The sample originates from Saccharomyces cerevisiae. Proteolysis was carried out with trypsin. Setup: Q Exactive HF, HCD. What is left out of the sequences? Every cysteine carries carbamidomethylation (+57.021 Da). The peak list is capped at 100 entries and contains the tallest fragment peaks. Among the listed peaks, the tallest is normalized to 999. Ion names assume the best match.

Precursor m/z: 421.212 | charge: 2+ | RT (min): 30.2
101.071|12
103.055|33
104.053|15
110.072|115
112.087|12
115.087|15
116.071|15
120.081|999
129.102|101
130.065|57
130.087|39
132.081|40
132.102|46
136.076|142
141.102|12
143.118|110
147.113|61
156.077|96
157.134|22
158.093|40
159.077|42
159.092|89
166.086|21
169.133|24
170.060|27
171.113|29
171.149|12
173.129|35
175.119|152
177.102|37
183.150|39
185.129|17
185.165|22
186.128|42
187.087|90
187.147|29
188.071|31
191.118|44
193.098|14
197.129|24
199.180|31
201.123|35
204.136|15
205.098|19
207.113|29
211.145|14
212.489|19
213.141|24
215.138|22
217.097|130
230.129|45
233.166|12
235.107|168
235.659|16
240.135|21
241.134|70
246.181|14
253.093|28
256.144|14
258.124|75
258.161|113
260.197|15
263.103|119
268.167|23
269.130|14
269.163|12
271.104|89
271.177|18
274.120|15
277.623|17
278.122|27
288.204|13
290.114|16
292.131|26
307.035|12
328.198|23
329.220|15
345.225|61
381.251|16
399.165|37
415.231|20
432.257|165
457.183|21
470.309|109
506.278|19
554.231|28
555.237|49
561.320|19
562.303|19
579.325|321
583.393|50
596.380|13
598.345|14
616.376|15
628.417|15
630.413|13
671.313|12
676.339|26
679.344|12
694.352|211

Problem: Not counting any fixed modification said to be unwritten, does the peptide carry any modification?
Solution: None to report.

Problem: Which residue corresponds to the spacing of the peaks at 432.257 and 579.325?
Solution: A difference of 147.068 is observed; it matches phenylalanine (F), residue mass 147.068.

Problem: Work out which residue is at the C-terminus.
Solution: Arginine (R)

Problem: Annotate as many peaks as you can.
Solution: imm. R-NH3 112.09, imm. F 120.08, int. GL-CO 143.12, y1-NH3 158.09, int. GL 171.11, y1 175.12, a2 235.11, b2 263.10, y2-NH3 271.18, int. FSG-H2O 274.12, y2 288.20, int. FSG 292.13, y3-NH3 328.20, y3 345.23, y4-NH3 415.23, y4 432.26, y5-H2O 561.32, y5-NH3 562.30, y5 579.33, y6-H2O 676.34, y6 694.35

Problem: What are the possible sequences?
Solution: FDFSGLR
How sure: 99%

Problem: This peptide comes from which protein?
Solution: ARF guanine-nucleotide exchange factor 2 (GEA2, P39993), residues 631 to 637.

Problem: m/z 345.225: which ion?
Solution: The ion y3 gives the peak at m/z 345.225; it corresponds to the last 3 residues (GLR), charge 1+.

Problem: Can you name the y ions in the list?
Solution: y1, y2, y3, y4, y5 and y6.

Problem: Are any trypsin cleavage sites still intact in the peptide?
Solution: No.